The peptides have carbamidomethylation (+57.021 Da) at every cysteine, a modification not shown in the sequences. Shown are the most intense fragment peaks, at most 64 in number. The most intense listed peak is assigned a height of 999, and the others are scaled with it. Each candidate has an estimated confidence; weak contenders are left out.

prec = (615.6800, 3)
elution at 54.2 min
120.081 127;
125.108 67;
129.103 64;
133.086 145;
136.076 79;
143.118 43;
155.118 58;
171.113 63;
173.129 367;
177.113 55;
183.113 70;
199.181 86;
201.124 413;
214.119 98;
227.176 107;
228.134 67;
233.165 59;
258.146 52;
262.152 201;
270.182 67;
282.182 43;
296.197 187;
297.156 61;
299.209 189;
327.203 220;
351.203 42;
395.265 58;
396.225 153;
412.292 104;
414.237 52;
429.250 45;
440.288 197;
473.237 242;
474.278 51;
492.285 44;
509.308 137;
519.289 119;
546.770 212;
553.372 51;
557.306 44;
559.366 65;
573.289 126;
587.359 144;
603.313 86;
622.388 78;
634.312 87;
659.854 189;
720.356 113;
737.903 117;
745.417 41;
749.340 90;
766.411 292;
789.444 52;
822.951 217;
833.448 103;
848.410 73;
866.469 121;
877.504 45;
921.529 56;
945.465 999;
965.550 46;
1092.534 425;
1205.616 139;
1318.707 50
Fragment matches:
* 262.152 = y2 +SR
* 519.289 = y4 +KE
* 634.312 = y5 +D
* 749.340 = y6 +D
* 848.410 = y7 +V
* 945.465 = y8 +P
* 473.237 = y8++
* 1092.534 = y9 +F
* 546.770 = y9++
* 1205.616 = y10 +L
* 603.313 = y10++
* 1318.707 = y11 +L
* 659.854 = y11++
* 737.903 = y13++ +GV
* 766.411 = y14++ +G
* 822.951 = y15++ +L
* 866.469 = y16++ +S
* 201.124 = b2 +LS
* 183.113 = b2-H2O
* 296.197 = b3-H2O
* 509.308 = b6-H2O
* 622.388 = b7-H2O
* 173.129 = a2
* 143.118 = internal-LG-CO
* 171.113 = internal-LG
* 199.181 = internal-LL-CO
* 214.119 = internal-GGV
* 227.176 = internal-LL
* 228.134 = internal-LGG
* 258.146 = internal-KE
* 270.182 = internal-GVL
* 327.203 = internal-LGGV
* 120.081 = imm(F)
Best match: LSLGGVLLFPVDDKESR
Probability correct: 0.90
Close rivals: nothing close
Chemical formula: C83H137N21O26 | Precursor error: +7.5 ppm | Intensity explained: 70% | From protein: Chromodomain-helicase-DNA-binding protein 1-like (CHD1L, Q86WJ1) | Taxon: Homo sapiens | Measured neutral mass: 1844.018 Da | Order not fixed by the main ion series: G5-V6, K14-E15, S16-R17

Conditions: Sampled organism(s): Homo sapiens. Acquired with HCD fragmentation.